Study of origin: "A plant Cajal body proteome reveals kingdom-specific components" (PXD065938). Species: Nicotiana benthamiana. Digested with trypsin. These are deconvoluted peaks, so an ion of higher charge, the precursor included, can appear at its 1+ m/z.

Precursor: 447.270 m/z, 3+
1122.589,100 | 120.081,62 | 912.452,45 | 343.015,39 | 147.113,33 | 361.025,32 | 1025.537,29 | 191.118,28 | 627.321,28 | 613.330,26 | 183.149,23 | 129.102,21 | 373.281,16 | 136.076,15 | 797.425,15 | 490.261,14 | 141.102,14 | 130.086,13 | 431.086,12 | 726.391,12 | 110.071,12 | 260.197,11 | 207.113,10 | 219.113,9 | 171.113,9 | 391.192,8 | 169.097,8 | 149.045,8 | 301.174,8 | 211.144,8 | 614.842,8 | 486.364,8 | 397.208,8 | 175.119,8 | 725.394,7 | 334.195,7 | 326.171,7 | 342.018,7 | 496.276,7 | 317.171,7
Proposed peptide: KTLLATVTDLHK (60%); or other (40%)
Ion assignments:
mz,ion
147.113,y1
613.330,y5
129.102,y1-H2O
130.086,y1-NH3
110.071,H immonium